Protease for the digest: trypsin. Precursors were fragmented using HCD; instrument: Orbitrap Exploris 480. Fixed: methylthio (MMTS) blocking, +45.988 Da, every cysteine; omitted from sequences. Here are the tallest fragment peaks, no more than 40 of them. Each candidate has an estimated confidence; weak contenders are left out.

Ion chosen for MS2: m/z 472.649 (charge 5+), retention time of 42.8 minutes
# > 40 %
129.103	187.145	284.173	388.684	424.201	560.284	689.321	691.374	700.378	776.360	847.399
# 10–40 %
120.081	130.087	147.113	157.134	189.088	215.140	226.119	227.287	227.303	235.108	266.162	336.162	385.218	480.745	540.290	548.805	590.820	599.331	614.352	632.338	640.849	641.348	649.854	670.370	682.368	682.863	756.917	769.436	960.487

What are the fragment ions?
147.113 [y(1)], 284.173 [y(2)], 560.284 [y(4)], 689.321 [y(5)], 776.360 [y(6)], 388.684 [y(6)²⁺], 847.399 [y(7)], 424.201 [y(7)²⁺], 960.487 [y(8)], 480.745 [y(8)²⁺], 129.103 [b(2)²⁺], 614.352 [b(5)], 548.805 [b(9)²⁺], 599.331 [b(10)²⁺], 649.854 [b(11)²⁺], 700.378 [b(12)²⁺], 756.917 [b(13)²⁺], 130.087 [y(1)-NH3], 266.162 [y(2)-H2O], 336.162 [y(5)-H2O²⁺], 540.290 [b(9)-NH3²⁺], 590.820 [b(10)-NH3²⁺], 640.849 [b(11)-H2O²⁺], 691.374 [b(12)-H2O²⁺], 187.145 [internal-TL-CO], 215.140 [internal-TL], 226.119 [internal-PQ], 120.081 [imm F], 641.348 [b(11)-H2O²⁺+i]

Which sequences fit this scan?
{"KKEEVKPQETTTLASEFEHK": "99%"}

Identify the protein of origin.
Dehydrin ERD10 (ERD10, P42759), residues 38 to 57; number of other genes with the same peptide: 2.

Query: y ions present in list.
y1, y2, y4, y5, y6, y7 and y8.